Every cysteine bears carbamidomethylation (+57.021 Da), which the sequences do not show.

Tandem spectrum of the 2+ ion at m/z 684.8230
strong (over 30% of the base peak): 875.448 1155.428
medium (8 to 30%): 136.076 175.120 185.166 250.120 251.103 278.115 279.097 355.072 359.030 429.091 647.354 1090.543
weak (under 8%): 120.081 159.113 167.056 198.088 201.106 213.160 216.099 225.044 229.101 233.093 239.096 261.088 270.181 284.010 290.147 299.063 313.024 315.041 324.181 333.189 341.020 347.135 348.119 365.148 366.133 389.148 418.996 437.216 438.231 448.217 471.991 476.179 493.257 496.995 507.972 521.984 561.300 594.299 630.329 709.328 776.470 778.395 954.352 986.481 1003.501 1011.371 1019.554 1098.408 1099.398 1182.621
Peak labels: 175.120 = y1; 290.147 = y2; 437.216 = y3; 647.354 = y5; 324.181 = y5^2; 778.395 = y6; 875.448 = y7; 438.231 = y7^2; 1003.501 = y8; 1090.543 = y9; 278.115 = b2; 365.148 = b3; 630.329 = y5-NH3; 986.481 = y8-NH3; 493.257 = y8-H2O^2; 261.088 = b2-NH3; 347.135 = b3-H2O; 348.119 = b3-NH3; 476.179 = b4-NH3; 250.120 = a2; 198.088 = int SQ-H2O; 201.106 = int PM-CO; 216.099 = int SQ; 229.101 = int PM; 233.093 = int YS-H2O; 251.103 = int YS; 120.081 = imm(F); 136.076 = imm(Y)
Proposed peptides:
1. NYSQPMPLFDR with an M+1 precursor, 60%
2. N(deam)YSQPMPLFDR, 30%
Either deamidation, or the instrument picked a heavier isotope.

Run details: The sample was taken from Homo sapiens. enzyme=trypsin. Peptides were fragmented with HCD.